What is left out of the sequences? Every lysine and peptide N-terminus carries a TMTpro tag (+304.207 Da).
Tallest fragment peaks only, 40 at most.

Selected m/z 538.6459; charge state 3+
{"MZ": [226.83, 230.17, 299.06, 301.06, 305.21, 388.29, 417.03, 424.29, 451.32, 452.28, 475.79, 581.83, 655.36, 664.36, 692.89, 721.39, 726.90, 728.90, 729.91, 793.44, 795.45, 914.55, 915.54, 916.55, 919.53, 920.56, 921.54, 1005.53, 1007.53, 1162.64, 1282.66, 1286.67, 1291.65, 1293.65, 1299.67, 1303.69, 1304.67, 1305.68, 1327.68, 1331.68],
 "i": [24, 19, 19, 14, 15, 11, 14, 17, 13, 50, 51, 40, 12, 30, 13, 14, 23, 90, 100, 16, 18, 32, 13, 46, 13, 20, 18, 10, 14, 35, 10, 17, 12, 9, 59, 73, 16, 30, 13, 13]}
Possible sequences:
  FPDNTQKR	90%
Mods: only the fixed ones
Precursor mass error: -1.5 ppm
Explained intensity: 23%
Backbone bonds with an ion: 2 of 7
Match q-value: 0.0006
Neutral mass: 1612.916 Da
Fragment ions: 475.79 y5++, 1162.64 y7, 581.83 y7++, 452.28 b1, 664.36 b3, 424.29 a1, 305.21 cleaved tag

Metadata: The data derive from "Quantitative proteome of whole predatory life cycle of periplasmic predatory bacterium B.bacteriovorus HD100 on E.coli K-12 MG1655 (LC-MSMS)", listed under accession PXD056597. The biological material was derived from Bdellovibrio bacteriovorus HD100. Digest: trypsin. Acquisition instrument: Orbitrap Fusion Lumos.